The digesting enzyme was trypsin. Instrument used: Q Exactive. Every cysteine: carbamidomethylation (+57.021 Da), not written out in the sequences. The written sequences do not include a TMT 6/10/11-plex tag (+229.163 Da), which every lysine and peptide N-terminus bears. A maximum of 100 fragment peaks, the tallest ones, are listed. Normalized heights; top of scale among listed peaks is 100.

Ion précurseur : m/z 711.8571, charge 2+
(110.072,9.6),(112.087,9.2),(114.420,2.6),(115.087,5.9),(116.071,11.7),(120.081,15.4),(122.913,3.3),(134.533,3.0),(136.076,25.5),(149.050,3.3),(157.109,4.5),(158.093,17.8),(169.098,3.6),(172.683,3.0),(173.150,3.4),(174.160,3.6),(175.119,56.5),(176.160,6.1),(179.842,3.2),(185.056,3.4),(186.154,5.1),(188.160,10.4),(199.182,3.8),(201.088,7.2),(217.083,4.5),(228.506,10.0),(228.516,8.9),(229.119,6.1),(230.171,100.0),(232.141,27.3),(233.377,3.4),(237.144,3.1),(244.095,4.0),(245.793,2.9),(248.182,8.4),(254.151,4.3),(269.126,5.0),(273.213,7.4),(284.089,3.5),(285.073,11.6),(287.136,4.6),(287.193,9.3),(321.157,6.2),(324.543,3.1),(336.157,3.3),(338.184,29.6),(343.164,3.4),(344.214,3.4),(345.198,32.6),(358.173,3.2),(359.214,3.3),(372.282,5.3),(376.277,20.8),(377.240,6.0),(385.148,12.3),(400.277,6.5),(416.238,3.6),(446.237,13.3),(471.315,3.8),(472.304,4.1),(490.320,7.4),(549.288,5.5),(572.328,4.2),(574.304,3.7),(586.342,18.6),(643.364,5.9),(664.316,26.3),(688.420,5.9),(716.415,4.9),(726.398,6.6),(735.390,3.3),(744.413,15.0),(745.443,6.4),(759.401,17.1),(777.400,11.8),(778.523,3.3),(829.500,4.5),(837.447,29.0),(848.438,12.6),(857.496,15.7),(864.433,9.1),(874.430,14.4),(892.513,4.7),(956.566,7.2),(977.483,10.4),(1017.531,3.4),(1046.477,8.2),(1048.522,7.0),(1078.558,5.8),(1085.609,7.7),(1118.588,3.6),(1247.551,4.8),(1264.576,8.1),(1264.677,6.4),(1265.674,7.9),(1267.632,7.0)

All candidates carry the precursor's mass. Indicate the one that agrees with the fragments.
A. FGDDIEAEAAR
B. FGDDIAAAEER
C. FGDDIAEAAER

Option C: FGDDIAEAAER. Series b and y, matched ions: 10 for A, 9 for B and 12 for C.

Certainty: 0.99
Peaks accounted for: y1 at 175.119 | y4 at 446.237 | y7 at 759.401 | y8 at 874.430 | y10 at 1046.477 | b1 at 377.240 | b3 at 549.288 | b4 at 664.316 | b5 at 777.400 | b6 at 848.438 | b7 at 977.483 | b8 at 1048.522 | y1-H2O at 157.109 | y1-NH3 at 158.093 | y2-NH3 at 287.136 | y3-NH3 at 358.173 | int. AEAA at 343.164 | imm R-NH3 at 112.087 | imm F at 120.081 | cleaved tag at 230.171